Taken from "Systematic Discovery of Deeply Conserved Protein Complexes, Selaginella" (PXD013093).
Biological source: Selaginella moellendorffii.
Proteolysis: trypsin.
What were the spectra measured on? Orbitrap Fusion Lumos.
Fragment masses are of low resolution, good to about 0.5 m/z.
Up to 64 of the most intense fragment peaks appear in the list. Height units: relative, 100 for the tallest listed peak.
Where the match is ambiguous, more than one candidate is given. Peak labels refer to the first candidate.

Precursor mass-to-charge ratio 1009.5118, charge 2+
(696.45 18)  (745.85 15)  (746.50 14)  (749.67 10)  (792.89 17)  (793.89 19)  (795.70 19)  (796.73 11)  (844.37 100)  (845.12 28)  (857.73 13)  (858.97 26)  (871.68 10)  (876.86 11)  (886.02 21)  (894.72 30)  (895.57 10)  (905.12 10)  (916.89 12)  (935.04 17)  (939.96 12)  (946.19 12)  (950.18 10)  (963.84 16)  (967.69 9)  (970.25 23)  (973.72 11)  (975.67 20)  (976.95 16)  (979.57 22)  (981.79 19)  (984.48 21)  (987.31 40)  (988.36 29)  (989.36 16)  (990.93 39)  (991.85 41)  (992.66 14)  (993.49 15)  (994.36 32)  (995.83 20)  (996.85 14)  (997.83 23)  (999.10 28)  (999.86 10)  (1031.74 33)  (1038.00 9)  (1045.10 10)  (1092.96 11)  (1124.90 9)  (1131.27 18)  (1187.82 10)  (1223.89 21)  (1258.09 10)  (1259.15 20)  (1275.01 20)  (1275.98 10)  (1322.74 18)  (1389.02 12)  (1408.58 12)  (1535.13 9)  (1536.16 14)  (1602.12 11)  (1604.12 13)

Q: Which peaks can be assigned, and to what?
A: y6 (696.45), y7 (795.70), y7 isotope (796.73), b9-NH3 (871.68), y8 (894.72), y8 isotope (895.57), y9 (1031.74), b11 (1124.90), y11 (1187.82), b12 (1223.89), y12 (1275.01), y12 isotope (1275.98), b13 (1322.74), y13 (1389.02), y15 (1604.12)

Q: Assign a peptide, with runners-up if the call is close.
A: VMAITNNSGVHVVYDSVGR
Match confidence: 0.99
Alternative assignments: none

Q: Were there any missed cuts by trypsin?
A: None were missed.